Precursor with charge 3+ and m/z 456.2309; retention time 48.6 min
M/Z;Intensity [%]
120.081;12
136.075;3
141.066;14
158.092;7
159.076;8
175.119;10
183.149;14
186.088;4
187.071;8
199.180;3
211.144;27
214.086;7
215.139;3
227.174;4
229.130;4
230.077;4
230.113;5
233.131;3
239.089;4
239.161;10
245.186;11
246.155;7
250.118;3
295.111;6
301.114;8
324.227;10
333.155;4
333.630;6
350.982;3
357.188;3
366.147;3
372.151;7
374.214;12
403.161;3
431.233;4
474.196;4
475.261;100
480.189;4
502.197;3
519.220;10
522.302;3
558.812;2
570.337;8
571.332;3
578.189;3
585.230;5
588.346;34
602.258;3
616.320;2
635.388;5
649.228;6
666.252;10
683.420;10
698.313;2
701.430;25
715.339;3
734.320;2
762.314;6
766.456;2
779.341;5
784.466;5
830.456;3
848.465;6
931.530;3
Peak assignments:
y1 +R	175.119
y2 +A	246.155
y3 +Q	374.214
y4 +T	475.261
y5 +L	588.346
y6 +L	701.430
y7 +M[Oxidation]	848.465
b2 +AD	187.071
b3 +N	301.114
b4 +A	372.151
b5 +F	519.220
b6 +M[Oxidation]	666.252
b7 +L	779.341
y1-17	158.092
y2-17	229.130
y3-17	357.188
y5-18	570.337
y6-18	683.420
y7-64	784.466
y7-18	830.456
y8-64	931.530
b5-17	502.197
b6-64	602.258
b6-17	649.228
b7-64	715.339
b7-17	762.314
a2	159.076
int. NA	186.088
int. LL-28	199.180
int. LT	215.139
int. LL	227.174
int. DN	230.077
int. TQ	230.113
int. FM[Oxidation]	295.111
int. NAF	333.155
int. AFM[Oxidation]	366.147
int. NAFM[Oxidation]	480.189
F immonium	120.081
Call: ADNAFM[Oxidation]LLTQAR, secure
Chemical formula: C58H95N17O19S
Precursor error: -0.2 ppm
Matched intensity: 70%
Measured neutral mass: 1365.671 Da
Order taken from the database: A1-D2

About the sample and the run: Taxon: Homo sapiens. The proteins were cleaved with trypsin. Method used for fragmentation: HCD.